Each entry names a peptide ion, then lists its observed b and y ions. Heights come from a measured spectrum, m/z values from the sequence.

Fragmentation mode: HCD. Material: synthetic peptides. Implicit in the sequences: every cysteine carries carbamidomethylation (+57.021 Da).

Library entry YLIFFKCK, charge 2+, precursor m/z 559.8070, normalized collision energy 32
[147.113, 4] "y1"; [277.155, 100] "b2"; [307.143, 39] "y2"; [365.191, 10] "y5^2";
[390.239, 10] "b3"; [421.733, 29] "y6^2"; [435.238, 26] "y3"; [478.275, 14] "y7^2";
[537.307, 2] "b4"; [582.307, 44] "y4"; [729.375, 87] "y5"; [842.459, 84] "y6";
[955.543, 11] "y7"

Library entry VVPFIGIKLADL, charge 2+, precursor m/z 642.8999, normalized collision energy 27
[132.102, 2] "y1"; [199.144, 7] "b2"; [247.129, 3] "y2"; [543.832, 100] "y10^2";
[556.349, 1] "b5"; [559.345, 4] "y5"; [593.366, 2] "y11^2"; [672.429, 2] "y6";
[729.451, 12] "y7"; [842.535, 13] "y8"; [989.603, 4] "y9"; [1086.656, 12] "y10"

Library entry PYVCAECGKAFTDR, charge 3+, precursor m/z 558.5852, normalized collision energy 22
[175.119, 7] "y1"; [261.123, 30] "b2"; [360.192, 10] "b3"; [391.194, 1] "y3";
[397.711, 1] "y7^2"; [477.727, 5] "y8^2"; [520.222, 3] "b4"; [538.262, 3] "y4";
[542.248, 2] "y9^2"; [568.747, 3] "b10^2"; [577.767, 9] "y10^2"; [609.299, 8] "y5";
[657.782, 44] "y11^2"; [707.316, 100] "y12^2"; [750.318, 7] "b13^2"; [788.848, 33] "y13^2";
[954.446, 1] "y8"

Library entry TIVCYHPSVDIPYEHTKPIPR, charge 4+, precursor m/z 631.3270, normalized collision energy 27
[215.139, 17] "b2"; [424.759, 3] "y7^2"; [482.309, 4] "y4"; [583.649, 3] "y15^3";
[610.404, 2] "y5"; [619.338, 8] "y10^2"; [629.336, 3] "y16^3"; [675.880, 9] "y11^2";
[683.690, 3] "y17^3"; [711.451, 2] "y6"; [733.394, 1] "y12^2"; [737.034, 16] "y18^3";
[770.056, 100] "y19^3"; [782.928, 1] "y13^2"; [807.751, 3] "y20^3"; [826.444, 2] "y14^2";
[874.970, 20] "y15^2"; [943.500, 2] "y16^2"; [1025.031, 1] "y17^2"; [1237.669, 2] "y10"

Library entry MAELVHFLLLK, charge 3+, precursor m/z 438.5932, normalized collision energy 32
[147.113, 100] "y1"; [203.085, 27] "b2"; [260.197, 55] "y2"; [332.127, 11] "b3";
[341.173, 3] "b6^2"; [373.281, 22] "y3"; [385.750, 70] "y6^2"; [414.707, 3] "b7^2";
[435.284, 24] "y7^2"; [445.212, 4] "b4"; [486.365, 28] "y4"; [491.826, 23] "y8^2";
[556.347, 15] "y9^2"; [591.866, 34] "y10^2"; [633.433, 60] "y5"; [681.339, 3] "b6";
[770.492, 77] "y6"; [828.407, 5] "b7"; [869.561, 35] "y7"; [941.491, 3] "b8";
[982.645, 17] "y8"; [1111.687, 1] "y9"

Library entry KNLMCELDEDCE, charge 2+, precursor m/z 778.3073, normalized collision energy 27
[148.060, 21] "y1"; [243.145, 8] "b2"; [308.091, 100] "y2"; [356.229, 17] "b3";
[423.118, 28] "y3"; [445.217, 2] "b7^2"; [487.270, 37] "b4"; [502.731, 6] "b8^2";
[552.161, 7] "y4"; [567.252, 4] "b9^2"; [624.765, 13] "b10^2"; [647.300, 22] "b5";
[667.188, 15] "y5"; [704.781, 3] "b11^2"; [776.343, 31] "b6"; [780.272, 10] "y6";
[889.427, 51] "b7"; [909.314, 5] "y7"; [1004.454, 40] "b8"; [1069.345, 8] "y8";
[1133.497, 25] "b9"; [1248.524, 45] "b10"; [1408.554, 3] "b11"

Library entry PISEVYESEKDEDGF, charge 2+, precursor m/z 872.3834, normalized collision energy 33
[166.086, 48] "y1"; [211.144, 85] "b2"; [223.108, 12] "y2"; [298.176, 58] "b3";
[427.219, 100] "b4"; [526.287, 32] "b5"; [710.299, 49] "y6"; [926.374, 39] "y8";
[1055.416, 26] "y9"; [1218.480, 48] "y10"; [1317.548, 16] "y11"; [1533.623, 24] "y13"